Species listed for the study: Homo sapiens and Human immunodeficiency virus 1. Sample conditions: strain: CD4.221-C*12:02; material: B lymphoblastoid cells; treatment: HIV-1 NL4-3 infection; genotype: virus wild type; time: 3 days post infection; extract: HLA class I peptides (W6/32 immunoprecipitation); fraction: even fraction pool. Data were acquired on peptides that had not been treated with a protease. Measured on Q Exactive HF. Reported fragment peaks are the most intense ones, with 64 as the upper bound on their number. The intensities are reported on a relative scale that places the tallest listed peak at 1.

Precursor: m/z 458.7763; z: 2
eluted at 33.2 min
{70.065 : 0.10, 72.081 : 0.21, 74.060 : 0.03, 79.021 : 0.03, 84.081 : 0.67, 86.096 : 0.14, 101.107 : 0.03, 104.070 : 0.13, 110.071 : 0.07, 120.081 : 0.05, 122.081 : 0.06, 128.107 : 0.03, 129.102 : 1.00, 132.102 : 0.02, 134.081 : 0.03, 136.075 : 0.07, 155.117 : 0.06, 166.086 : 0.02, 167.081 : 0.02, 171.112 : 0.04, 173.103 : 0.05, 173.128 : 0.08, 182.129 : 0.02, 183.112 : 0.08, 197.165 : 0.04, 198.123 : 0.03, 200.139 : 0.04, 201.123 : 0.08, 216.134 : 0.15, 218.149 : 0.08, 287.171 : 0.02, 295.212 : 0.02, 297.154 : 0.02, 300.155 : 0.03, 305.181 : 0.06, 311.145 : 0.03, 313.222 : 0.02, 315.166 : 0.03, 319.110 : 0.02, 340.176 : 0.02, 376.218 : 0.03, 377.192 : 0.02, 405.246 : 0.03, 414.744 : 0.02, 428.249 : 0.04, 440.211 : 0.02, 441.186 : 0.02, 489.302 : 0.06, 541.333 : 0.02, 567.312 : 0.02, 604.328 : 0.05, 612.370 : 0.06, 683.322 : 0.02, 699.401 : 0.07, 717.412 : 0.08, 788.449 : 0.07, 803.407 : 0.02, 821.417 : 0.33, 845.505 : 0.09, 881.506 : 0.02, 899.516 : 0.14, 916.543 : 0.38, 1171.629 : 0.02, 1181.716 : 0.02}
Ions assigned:
immonium K-NH3: 84.081
prec: 916.543
immonium L/I: 86.096
y2-NH3: 201.123
y7: 717.412
y2: 218.149
b2-NH3: 183.112
y8: 788.449
b7: 699.401
y3: 305.181
b6: 612.370
y5: 489.302
y6: 604.328
b2: 200.139
b4: 428.249
internal AID: 300.155
a1: 101.107
b8-H2O²⁺: 405.246
y4: 376.218
b3-H2O: 295.212
b3: 313.222
y3-H2O: 287.171
b5: 541.333
b2-H2O: 182.129
Ranked matches: {"KAIDLASKA": 0.99}
Mods: none
Monoisotopic mass: 915.5389 Da
Precursor error: -1.0 ppm
Explained intensity: 41%
Taxon: Homo sapiens